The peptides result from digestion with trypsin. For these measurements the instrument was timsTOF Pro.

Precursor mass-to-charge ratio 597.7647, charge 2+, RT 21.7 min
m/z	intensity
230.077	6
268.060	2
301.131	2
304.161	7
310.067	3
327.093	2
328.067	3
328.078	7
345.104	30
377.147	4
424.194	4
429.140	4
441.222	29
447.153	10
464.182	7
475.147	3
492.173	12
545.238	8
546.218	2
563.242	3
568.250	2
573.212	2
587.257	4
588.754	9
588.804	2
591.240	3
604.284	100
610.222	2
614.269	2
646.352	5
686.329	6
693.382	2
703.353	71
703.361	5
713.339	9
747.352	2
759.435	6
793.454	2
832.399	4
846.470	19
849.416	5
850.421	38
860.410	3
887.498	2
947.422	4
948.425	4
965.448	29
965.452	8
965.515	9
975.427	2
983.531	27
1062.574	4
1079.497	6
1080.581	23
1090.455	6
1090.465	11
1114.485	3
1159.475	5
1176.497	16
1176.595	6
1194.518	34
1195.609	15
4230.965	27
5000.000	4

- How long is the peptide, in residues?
  9 residues.

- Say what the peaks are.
  304.161 → y2
441.222 → y3
604.284 → y4
703.353 → y5
850.421 → y6
965.448 → y7
1079.497 → y8
230.077 → b2
345.104 → b3
492.173 → b4
591.240 → b5
424.194 → y3-NH3
587.257 → y4-NH3
686.329 → y5-NH3
948.425 → y7-NH3
327.093 → b3-H2O
328.078 → b3-NH3
475.147 → b4-NH3
563.242 → a5
588.754 → precursor-H2O²⁺
1194.518 → precursor
301.131 → internal-YH
377.147 → internal-NDF

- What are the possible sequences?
  DNDFVYHER
Conf.: 0.99

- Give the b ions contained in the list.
  b2, b3, b4 and b5.

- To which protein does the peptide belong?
  Protein kinase domain-containing protein (EDS130_LOCUS2256, A0A813P8E1, Adineta ricciae), residues 346 to 354 (other genes whose proteins hold it: 11).